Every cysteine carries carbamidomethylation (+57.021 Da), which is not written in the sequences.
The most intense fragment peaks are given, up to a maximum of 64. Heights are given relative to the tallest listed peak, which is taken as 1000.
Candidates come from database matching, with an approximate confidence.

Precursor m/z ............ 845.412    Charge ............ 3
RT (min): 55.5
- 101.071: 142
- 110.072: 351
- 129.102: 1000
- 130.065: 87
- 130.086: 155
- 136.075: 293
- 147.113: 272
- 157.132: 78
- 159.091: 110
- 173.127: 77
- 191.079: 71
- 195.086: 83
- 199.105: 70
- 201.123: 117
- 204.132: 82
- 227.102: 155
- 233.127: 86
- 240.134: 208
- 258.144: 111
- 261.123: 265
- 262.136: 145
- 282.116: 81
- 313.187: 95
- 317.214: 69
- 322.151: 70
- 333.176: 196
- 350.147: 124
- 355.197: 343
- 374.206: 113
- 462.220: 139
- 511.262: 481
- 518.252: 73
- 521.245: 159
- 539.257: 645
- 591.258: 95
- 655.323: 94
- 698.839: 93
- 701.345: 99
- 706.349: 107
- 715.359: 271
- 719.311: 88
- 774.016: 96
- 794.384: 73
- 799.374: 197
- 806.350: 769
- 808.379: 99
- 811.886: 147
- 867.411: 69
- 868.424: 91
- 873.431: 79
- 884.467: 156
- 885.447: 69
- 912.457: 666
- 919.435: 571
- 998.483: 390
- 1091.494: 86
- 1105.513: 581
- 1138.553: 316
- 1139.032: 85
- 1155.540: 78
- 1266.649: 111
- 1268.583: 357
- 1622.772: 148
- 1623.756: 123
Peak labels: y1 +K at 147.113; y2 +D at 262.136; y3 +A at 333.176; y4 +E at 462.220; y5 +E at 591.258; y6 +Q at 719.311; y7 +S at 806.350; y8 +L at 919.435; y9 +W at 1105.513; y10 +Y at 1268.583; y11++ +K at 698.839; y13 +PE at 1622.772; y13++ at 811.886; y14++ +L at 868.424; y16++ +PY at 998.483; y19++ +SGH at 1139.032; b3 +GSI at 258.144; b6 +SGH at 539.257; b8 +PY at 799.374; b9 +L at 912.457; b11 +PE at 1138.553; b12 +K at 1266.649; b13++ +Y at 715.359; y1-H2O at 129.102; y1-NH3 at 130.086; b3-H2O at 240.134; b6-H2O at 521.245; b6-H2O++ at 261.123; b13-H2O++ at 706.349; a6 at 511.262; int. SI-CO at 173.127; int. GH at 195.086; int. PE-CO at 199.105; int. SI at 201.123; int. PE at 227.102; int. SGH at 282.116; int. YW at 350.147; int. PEK at 355.197; int. PYL at 374.206; imm Q at 101.071; imm H at 110.072; imm Y at 136.075; imm W at 159.091
Interpretation: GSISGHPYLPEKYWLSQEEADK
How sure: very high, 99%
Other possibilities: nothing close
Chemical formula: C115H168N28O37
Matched intensity: 86%
Bonds covered: 15 of 21
Source protein: Sperm microtubule inner protein 6 (SPMIP6, Q8NCR6)
Protein positions: 75-96
Protein's organism: Homo sapiens

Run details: Origin (species): Homo sapiens. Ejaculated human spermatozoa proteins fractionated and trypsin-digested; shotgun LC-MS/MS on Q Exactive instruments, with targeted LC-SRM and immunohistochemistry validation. Sample details: material: ejaculated spermatozoa. The proteins were cleaved with trypsin. Method used for fragmentation: HCD.